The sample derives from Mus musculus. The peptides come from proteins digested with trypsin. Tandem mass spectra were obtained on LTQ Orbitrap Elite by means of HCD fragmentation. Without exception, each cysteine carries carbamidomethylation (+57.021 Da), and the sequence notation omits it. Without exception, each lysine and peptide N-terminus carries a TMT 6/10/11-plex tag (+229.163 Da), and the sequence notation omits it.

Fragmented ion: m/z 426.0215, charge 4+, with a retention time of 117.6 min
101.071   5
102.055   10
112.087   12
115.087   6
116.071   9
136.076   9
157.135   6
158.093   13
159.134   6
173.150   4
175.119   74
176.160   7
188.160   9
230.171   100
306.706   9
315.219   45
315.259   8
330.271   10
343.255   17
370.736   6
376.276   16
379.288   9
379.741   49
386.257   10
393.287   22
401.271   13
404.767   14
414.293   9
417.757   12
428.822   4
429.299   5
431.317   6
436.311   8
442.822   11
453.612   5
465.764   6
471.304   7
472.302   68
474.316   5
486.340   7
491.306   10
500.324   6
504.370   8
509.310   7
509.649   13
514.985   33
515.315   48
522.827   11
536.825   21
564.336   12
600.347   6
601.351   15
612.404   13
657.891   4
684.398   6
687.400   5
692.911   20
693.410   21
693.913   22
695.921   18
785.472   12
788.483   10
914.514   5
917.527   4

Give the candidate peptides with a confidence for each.
LAKGDEPKR (confident)

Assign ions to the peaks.
- imm. E, 102.055
- imm. R-NH3, 112.087
- y1-NH3, 158.093
- y1, 175.119
- whole tag, 230.171
- y3-NH3^2, 306.706
- y3^2, 315.219
- a1, 315.259
- b1, 343.255
- y4-H2O^2, 370.736
- y4^2, 379.741
- b2, 414.293
- y8^3, 453.612
- y6^2, 465.764
- b5^2, 472.302
- b6^2, 536.825
- internal-AKGD, 601.351
- y3-NH3, 612.404